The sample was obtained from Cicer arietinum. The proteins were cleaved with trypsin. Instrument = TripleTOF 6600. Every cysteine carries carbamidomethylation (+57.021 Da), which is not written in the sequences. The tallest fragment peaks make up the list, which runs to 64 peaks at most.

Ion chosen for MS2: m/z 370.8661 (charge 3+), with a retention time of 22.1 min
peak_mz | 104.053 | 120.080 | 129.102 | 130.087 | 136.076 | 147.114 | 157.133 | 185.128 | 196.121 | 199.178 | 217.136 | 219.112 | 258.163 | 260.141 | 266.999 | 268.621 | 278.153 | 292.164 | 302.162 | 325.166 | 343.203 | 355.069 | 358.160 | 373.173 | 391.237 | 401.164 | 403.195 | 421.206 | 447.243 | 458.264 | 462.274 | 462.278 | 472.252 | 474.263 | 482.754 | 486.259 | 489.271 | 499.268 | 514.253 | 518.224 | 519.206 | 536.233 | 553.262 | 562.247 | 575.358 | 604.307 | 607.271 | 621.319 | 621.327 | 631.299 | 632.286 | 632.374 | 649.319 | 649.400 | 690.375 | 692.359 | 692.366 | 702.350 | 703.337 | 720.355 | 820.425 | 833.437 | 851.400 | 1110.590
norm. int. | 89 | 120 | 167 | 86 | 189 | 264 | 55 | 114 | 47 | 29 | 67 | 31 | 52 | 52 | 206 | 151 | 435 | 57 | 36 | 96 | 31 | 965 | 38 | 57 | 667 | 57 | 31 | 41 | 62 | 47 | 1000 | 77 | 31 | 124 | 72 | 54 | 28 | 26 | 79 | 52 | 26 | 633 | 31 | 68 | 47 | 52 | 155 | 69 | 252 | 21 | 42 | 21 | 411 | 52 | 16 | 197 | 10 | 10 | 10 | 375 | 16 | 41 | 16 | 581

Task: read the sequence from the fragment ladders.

The precursor appears at m/z 370.8661 with charge 3+; its neutral mass is 1109.576 Da.

From a start of water plus a proton (19.018), the y ions read from the C-terminal end:
y1 147.114: +128.096 = K
y2 278.153: +131.039 = M
y3 391.237: +113.084 = L/I
y4 462.274: +71.037 = A
y5 575.358: +113.084 = L/I
y6 690.375: +115.017 = D
Gap from the last y ion to MH+: 420.21 = a gap of unknown composition

b ladder, starting at 1.007 for a proton, read from the N-terminus:
b2 292.164: +291.157 = maybe K + Y; order not shown
b3 421.206: +129.042 = E
b4 536.233: +115.027 = D
b5 649.319: +113.086 = L/I
b6 720.355: +71.036 = A
b7 833.437: +113.082 = L/I
From the final b ion to the full peptide (MH+, water subtracted): 259.14 = maybe K + M; order not shown

Reading, N- to C-terminus: <gap 291.157>EDLALMK (unresolved stretches are given as masses). I and L are not distinguished.

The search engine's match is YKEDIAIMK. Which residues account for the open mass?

YK weighs 291.158, for the gap of 291.157.
The peptide's calculated mass is 1109.579 Da.

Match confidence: secure
Peak annotations: 104.053 = immonium M, 129.102 = y1-H2O+, 130.087 = y1-NH3+, 136.076 = immonium Y, 147.114 = y1+, 157.133 = internal IA-CO, 185.128 = internal IA, 196.121 = y3++, 260.141 = y2-H2O+, 268.621 = b4++, 278.153 = y2+, 292.164 = b2+, 325.166 = b5++, 358.160 = internal EDI, 373.173 = internal KED, 391.237 = y3+, 403.195 = b3-H2O+, 421.206 = b3+, 462.274 = y4+, 474.263 = y8++, 486.259 = internal KEDI, 518.224 = b4-H2O+, 519.206 = b4-NH3+, 536.233 = b4+, 575.358 = y5+, 621.319 = a5+, 631.299 = b5-H2O+, 632.286 = b5-NH3+, 649.319 = b5+, 690.375 = y6+, 692.359 = a6+, 702.350 = b6-H2O+, 703.337 = b6-NH3+, 720.355 = b6+, 833.437 = b7+, 1110.590 = precursor+